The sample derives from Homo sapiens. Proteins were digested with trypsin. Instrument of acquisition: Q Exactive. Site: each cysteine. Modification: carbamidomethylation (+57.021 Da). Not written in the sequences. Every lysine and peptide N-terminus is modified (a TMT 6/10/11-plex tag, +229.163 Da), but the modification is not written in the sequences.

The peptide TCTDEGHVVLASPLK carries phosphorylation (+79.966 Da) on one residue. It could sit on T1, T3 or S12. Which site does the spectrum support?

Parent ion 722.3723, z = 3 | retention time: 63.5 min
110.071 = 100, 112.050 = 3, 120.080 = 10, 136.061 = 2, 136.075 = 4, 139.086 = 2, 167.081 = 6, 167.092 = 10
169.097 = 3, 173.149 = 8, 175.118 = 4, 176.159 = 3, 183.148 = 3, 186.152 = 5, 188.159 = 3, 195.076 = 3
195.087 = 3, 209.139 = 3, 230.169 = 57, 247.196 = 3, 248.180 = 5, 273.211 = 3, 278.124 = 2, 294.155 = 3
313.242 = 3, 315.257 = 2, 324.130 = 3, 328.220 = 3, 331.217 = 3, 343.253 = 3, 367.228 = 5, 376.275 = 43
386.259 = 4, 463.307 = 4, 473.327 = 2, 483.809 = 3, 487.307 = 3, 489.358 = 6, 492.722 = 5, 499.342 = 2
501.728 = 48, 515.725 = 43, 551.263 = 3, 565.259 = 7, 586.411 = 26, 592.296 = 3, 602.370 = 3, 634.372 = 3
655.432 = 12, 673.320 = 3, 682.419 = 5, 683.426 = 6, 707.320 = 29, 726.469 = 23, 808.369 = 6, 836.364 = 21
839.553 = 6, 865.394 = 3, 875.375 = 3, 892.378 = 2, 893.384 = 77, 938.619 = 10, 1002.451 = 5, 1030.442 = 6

When tested against b7(2+) at 515.725, b4 at 707.320 and b6 at 893.384, the placement at S12 holds and the placement at T3 does not. The ions b7(2+) at 515.725, b4 at 707.320 and b6 at 893.384 fit S12 and not T1. The peptide is TCTDEGHVVLAS[Phospho]PLK; the site is S12.

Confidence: almost certain
Assigned peaks: {"H immonium": 110.071, "internal-GH-CO": 167.092, "internal-GH": 195.087, "intact tag": 230.169, "internal-GHV": 294.155, "internal-EGH": 324.130, "y4-H3PO4(2+)": 328.220, "b1": 331.217, "y1": 376.275, "y2": 489.358, "b7(2+)": 515.725, "b8(2+)": 565.259, "y3": 586.411, "b3": 592.296, "y4-H3PO4": 655.432, "b4": 707.320, "y5-H3PO4": 726.469, "a5": 808.369, "b5": 836.364, "y6-H3PO4": 839.553, "a6": 865.394, "b6-H2O": 875.375, "b6": 893.384, "y7-H3PO4": 938.619, "a7": 1002.451, "b7": 1030.442}